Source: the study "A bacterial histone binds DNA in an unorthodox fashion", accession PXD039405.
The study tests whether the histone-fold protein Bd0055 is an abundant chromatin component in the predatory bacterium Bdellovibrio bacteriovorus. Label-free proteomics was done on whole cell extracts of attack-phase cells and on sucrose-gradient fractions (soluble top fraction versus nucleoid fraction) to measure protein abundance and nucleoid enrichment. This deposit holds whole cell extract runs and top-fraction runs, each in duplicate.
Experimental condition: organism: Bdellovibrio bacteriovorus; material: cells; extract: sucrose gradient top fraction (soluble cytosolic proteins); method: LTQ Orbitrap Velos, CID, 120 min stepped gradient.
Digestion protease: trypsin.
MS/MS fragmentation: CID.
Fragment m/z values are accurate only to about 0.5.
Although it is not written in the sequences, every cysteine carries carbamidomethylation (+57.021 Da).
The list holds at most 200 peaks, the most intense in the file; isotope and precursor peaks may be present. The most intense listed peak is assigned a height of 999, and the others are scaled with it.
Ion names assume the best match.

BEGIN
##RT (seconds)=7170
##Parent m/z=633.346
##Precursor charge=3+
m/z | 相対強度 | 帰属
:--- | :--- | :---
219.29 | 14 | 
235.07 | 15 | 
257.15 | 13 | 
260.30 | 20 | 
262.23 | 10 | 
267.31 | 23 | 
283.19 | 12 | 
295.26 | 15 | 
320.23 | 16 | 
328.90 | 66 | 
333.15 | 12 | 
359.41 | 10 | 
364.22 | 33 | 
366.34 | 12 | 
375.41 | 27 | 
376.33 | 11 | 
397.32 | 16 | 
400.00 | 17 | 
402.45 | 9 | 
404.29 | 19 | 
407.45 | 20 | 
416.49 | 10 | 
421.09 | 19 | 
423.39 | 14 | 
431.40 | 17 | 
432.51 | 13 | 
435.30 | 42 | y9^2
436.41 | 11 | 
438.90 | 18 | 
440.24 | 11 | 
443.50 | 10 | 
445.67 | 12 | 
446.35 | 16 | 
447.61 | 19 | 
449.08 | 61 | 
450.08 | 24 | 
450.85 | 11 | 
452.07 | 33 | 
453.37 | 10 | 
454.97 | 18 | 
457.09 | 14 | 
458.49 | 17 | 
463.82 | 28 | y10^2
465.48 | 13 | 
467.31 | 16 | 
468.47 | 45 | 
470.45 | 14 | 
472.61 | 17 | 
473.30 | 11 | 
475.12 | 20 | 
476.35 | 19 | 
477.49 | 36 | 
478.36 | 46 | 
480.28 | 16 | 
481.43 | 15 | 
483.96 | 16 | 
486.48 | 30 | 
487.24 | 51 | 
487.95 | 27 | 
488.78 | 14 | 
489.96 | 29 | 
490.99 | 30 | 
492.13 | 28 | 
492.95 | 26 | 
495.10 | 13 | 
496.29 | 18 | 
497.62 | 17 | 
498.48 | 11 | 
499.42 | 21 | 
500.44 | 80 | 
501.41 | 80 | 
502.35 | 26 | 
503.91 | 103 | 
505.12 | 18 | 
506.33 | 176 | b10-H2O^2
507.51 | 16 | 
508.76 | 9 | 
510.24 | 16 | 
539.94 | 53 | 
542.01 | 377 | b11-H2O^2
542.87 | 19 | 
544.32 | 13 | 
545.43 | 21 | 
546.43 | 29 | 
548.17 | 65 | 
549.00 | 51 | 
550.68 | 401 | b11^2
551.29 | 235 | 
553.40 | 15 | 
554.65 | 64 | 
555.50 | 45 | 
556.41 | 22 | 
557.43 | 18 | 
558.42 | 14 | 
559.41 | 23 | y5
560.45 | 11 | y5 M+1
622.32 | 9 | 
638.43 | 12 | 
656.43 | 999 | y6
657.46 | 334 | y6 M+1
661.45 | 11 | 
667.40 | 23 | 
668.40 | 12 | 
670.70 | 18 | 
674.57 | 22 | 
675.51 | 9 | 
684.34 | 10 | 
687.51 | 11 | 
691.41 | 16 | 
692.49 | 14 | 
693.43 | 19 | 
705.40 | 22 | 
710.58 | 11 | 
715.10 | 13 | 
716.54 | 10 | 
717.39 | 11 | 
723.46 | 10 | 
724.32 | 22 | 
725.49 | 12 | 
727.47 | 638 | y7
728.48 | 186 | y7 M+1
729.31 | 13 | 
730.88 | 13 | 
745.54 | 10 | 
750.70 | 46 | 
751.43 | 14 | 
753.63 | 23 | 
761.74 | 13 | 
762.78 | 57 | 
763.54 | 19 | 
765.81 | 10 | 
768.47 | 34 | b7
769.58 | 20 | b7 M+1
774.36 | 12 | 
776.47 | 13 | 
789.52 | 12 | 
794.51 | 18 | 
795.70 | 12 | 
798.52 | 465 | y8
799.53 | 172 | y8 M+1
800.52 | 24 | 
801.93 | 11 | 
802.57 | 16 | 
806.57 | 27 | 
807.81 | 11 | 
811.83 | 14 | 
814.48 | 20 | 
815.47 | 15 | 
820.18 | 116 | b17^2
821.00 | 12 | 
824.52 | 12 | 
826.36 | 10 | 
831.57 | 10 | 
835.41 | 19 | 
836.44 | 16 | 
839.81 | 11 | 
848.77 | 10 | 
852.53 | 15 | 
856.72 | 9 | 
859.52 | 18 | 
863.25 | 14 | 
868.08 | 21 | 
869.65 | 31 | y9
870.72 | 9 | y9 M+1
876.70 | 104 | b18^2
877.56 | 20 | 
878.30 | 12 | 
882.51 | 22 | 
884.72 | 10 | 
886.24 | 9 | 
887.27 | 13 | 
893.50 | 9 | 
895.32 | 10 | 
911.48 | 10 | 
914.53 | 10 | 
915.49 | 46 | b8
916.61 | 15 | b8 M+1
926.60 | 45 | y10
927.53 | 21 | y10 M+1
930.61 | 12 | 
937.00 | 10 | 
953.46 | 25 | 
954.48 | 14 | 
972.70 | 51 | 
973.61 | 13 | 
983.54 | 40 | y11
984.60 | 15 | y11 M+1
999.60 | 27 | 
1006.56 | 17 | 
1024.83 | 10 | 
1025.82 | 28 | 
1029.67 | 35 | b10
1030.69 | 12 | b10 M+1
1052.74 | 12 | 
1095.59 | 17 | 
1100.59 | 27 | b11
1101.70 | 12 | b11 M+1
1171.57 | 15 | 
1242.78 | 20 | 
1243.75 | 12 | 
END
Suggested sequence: TPHITAFFGGAAAPLADLK
Assignment confidence: 99%
Modified residues: none | Matched intensity: 55% | Bonds covered: 10 of 18 | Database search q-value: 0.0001 | Species: Bdellovibrio bacteriovorus | Measured neutral mass: 1897.016 Da | Order taken from the database: T1-F7, L15-D17